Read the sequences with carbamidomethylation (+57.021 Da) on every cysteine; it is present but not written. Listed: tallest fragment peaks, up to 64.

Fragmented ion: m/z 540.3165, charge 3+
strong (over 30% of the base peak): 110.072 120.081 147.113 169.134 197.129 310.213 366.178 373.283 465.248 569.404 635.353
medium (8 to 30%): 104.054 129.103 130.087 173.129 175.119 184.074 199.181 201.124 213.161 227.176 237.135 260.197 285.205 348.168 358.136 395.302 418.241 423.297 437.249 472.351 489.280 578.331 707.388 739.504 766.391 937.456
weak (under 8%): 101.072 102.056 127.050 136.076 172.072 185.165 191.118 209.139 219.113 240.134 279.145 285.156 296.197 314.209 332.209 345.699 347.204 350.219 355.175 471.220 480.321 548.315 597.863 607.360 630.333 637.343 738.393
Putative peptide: DIHVLGMNGLPVLIK
Match confidence: 99%
Other contenders: none close
Modifications: none
Precursor mass error: +0.0 ppm
Share of listed intensity explained: 78%
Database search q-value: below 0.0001
Neutral mass: 1617.928 Da
Peak annotations: 104.054 immonium M, 110.072 immonium H, 129.103 y1-H2O, 130.087 y1-NH3, 147.113 y1, 169.134 int PV-CO, 172.072 int NG, 185.165 int VL-CO, 197.129 int PV, 199.181 int LI-CO, 201.124 a2, 209.139 int HV-CO, 213.161 int VL, 227.176 int LI, 237.135 int HV, 260.197 y2, 285.156 int NGL, 285.205 y5^2+, 310.213 int LPV, 348.168 b3-H2O, 350.219 int IHV, 366.178 b3, 373.283 y3, 423.297 int LPVL, 437.249 a4, 465.248 b4, 472.351 y4, 569.404 y5, 578.331 b5, 607.360 a6, 635.353 b6, 738.393 a7, 739.504 y7, 766.391 b7, 937.456 b9

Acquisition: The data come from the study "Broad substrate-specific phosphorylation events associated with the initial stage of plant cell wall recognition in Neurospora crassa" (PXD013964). Species: Neurospora crassa. The digest was prepared with trypsin. Analysis was carried out on Q Exactive.